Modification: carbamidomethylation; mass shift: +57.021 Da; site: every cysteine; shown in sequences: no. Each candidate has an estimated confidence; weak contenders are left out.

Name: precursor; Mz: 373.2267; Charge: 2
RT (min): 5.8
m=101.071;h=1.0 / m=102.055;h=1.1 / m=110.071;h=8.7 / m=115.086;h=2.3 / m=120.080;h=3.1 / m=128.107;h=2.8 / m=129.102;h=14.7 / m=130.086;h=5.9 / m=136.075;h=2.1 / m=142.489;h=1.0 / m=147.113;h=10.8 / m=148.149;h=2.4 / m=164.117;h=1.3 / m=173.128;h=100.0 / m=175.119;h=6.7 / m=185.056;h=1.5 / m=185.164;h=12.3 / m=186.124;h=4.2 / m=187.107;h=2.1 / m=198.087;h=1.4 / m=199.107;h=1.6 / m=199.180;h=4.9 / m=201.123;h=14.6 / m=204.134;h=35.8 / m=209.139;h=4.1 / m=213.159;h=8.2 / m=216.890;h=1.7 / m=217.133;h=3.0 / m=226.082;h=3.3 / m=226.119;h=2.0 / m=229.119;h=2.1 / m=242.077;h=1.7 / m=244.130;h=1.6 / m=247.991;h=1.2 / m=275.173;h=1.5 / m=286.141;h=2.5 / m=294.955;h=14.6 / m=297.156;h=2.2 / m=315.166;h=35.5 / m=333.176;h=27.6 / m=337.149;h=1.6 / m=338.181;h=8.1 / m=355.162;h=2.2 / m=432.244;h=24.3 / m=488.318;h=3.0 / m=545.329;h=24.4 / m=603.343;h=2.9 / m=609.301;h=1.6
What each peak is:
147.113  y1 +K
204.134  y2 +G
333.176  y3 +E
432.244  y4 +V
545.329  y5 +I
201.123  b2 +SL
129.102  y1-18
130.086  y1-17
186.124  y2-18
187.107  y2-17
315.166  y3-18
173.128  a2
185.164  int(IV-28)
213.159  int(IV)
229.119  int(VE)
286.141  int(VEG)
102.055  E immonium
Proposed peptides:
* SLIVEGK (confidence 0.50)
* SILVEGK (confidence 0.50)
Mass alone cannot separate the I and L versions.

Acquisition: Recorded for this sample: material: cells. Enzyme: trypsin. Data acquired on Orbitrap Fusion Lumos.